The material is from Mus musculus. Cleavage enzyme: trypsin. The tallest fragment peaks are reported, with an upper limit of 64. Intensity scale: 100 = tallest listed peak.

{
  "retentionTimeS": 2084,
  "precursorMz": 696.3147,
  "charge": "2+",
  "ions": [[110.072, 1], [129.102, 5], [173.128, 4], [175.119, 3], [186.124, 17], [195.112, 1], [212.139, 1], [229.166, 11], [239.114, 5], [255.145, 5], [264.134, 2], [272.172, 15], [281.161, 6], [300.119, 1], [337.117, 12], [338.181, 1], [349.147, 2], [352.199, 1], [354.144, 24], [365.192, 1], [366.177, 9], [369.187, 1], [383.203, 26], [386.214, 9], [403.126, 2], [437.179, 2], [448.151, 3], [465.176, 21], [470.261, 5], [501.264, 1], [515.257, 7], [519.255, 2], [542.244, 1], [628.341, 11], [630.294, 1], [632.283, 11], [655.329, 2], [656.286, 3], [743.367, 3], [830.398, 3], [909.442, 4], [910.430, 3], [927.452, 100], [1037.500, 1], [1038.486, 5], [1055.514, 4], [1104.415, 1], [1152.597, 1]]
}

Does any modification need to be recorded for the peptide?
Yes, it bears trioxidation on C3.

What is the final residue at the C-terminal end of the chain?
Arginine, R.

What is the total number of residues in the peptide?
12 amino acid residues.

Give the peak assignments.
y_1+ 175.119, y_2+ 272.172, y_3+ 386.214, y_4+ 515.257, y_5+ 628.341, y_6+ 743.367, y_7+ 830.398, y_8+ 927.452, y_9+ 1055.514, b_2+ 186.124, b_3+ 337.117, b_4+ 465.176, y_2-NH3+ 255.145, y_3-NH3+ 369.187, y_8-H2O+ 909.442, y_8-NH3+ 910.430, y_9-H2O+ 1037.500, y_9-NH3+ 1038.486, y_9-H2O++ 519.255, b_4-NH3+ 448.151, a_4+ 437.179, internal PSD 300.119, internal PSDIE 542.244, internal PSDIEN 656.286

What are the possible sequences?
KGC[Trioxidation]QPSDIENPR (high, 90%)

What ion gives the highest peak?
What appears at m/z 927.452 is y_8+, namely the last 8 residues (PSDIENPR), charge 1+.

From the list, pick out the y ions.
y1, y2, y3, y4, y5, y6, y7, y8 and y9.